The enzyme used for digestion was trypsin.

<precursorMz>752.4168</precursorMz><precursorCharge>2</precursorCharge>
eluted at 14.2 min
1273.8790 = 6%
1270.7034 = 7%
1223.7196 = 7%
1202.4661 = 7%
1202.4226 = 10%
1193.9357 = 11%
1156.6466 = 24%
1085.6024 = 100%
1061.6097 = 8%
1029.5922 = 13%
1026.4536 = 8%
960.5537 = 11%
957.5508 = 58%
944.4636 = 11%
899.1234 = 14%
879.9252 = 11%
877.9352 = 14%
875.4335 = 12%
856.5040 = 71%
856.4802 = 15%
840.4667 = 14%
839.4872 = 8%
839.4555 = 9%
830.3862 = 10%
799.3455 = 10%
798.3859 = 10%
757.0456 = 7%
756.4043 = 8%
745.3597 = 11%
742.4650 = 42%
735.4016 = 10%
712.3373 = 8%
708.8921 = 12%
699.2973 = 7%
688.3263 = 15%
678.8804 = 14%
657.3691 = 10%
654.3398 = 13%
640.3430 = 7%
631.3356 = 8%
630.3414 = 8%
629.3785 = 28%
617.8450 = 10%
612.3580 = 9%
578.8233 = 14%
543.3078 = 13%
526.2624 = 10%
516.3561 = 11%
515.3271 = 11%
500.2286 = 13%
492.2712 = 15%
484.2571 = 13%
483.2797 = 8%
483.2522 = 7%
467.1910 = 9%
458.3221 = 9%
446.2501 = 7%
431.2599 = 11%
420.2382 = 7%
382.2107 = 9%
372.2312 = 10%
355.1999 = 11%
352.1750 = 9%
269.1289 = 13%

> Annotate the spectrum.
  515.3271 y5
  629.3785 y6 +N
  742.4650 y7 +L
  856.5040 y8 +N
  957.5508 y9 +T
  1085.6024 y11 +GA
  543.3078 y11²⁺
  1156.6466 y12 +A
  578.8233 y12²⁺
  678.8804 y14²⁺ +SL
  612.3580 y6-NH3
  839.4872 y8-NH3
  420.2382 y8-NH3²⁺
  745.3597 b8-NH3

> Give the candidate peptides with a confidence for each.
1. FSLAGATNLNGGLLR: very strong, 99%

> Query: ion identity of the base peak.
For m/z 1085.6024, the assignment is y11: the last 11 residues (GATNLNGGLLR), charge 1+.

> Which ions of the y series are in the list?
y5, y6, y7, y8, y9, y11, y12 and y14.

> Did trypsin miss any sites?
None present.

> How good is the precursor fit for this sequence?
Expected m/z 752.4175; deviation -1.0 ppm.